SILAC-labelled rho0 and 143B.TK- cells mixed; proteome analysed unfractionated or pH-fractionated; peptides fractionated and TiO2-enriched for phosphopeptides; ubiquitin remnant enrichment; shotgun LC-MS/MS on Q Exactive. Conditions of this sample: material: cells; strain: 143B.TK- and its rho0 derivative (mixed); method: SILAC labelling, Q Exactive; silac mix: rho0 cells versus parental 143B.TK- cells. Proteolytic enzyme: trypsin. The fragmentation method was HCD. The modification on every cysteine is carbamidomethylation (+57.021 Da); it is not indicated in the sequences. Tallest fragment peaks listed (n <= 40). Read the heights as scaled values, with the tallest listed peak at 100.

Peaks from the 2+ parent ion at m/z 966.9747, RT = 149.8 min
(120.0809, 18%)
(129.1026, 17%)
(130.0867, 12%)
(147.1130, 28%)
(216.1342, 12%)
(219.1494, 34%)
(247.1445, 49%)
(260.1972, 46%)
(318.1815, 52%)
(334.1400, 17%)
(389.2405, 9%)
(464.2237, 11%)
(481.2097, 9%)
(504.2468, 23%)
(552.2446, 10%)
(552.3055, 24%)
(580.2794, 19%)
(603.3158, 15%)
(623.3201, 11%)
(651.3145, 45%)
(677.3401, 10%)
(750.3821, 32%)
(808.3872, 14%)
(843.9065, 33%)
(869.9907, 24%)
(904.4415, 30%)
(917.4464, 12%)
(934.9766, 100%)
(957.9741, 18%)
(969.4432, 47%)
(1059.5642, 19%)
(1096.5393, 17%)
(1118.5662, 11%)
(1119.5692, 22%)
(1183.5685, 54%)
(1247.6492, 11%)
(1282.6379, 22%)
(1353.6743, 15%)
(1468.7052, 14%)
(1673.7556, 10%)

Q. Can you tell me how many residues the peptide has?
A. Length: 17 residues.

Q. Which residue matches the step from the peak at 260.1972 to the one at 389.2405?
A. The distance between the peaks is 129.0433, which fits the residue mass of glutamate (E), 129.0426.

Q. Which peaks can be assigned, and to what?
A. 120.08 (Imm-F); 129.10 (y(1)-18); 130.09 (y(1)-17); 147.11 (y(1)); 216.13 (int SK); 219.15 (a(2)); 247.14 (b(2)); 260.20 (y(2)); 318.18 (b(3)); 334.14 (int AFD); 389.24 (y(3)); 481.21 (int FAFD); 552.31 (y(4)); 580.28 (b(5)); 623.32 (a(6)); 651.31 (b(6)); 677.34 (y(12)^2); 750.38 (b(7)); 808.39 (y(14)^2); 843.91 (y(15)^2); 904.44 (y(8)-64); 917.45 (y(16)^2); 934.98 (precursor-64^2); 957.97 (precursor-18^2); 1096.54 (y(9)); 1119.57 (y(10)-64); 1183.57 (y(10)); 1282.64 (y(11)); 1353.67 (y(12)); 1468.71 (y(13)); 1673.76 (b(15))

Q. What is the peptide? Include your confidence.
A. VFAFDAVSKPGM(ox)DYELK
Confidence in the match: 99%